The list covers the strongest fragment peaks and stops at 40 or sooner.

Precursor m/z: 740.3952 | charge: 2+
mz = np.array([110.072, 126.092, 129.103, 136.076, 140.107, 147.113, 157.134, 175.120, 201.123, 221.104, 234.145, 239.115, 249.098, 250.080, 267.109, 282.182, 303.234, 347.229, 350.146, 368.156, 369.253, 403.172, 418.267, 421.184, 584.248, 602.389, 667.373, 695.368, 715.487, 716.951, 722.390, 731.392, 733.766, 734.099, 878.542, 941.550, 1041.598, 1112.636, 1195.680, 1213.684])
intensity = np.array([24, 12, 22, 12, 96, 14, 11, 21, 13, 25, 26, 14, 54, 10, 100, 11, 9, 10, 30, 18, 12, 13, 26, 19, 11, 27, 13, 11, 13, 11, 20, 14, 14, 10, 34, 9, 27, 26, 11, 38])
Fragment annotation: 110.072 (immonium H); 129.103 (y1-H2O); 136.076 (immonium Y); 147.113 (y1); 201.123 (internal LS); 234.145 (y2); 239.115 (a2); 249.098 (b2-H2O); 267.109 (b2); 347.229 (y3); 350.146 (b3-H2O); 368.156 (b3); 369.253 (internal IK[Propionyl]A); 418.267 (y4); 421.184 (b4-H2O); 584.248 (b5-H2O); 602.389 (y5); 731.392 (p-H2O++); 878.542 (y7); 1041.598 (y8); 1112.636 (y9); 1195.680 (y10-H2O); 1213.684 (y10)
Sequences that fit:
1. EHTAYYIK[Propionyl]ALSK [good]
Molecular formula: C69H106N16O20 | Intensity explained: 65% | Bonds covered: 9 of 11 | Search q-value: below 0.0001 | Protein: Cytochrome b-c1 complex subunit 1, mitochondrial (UQCRC1, P31930) | Neutral mass: 1478.776 Da | Order not fixed by the main ion series: E1-H2, Y6-I7

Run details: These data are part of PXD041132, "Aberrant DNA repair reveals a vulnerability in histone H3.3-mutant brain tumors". Source organism: Homo sapiens. Recorded for this sample: strain: U2OS; material: cells (histone gel bands from total extract). Protein digestion was performed with trypsin. Peptides were fragmented with HCD and the spectra were recorded on Q Exactive HF.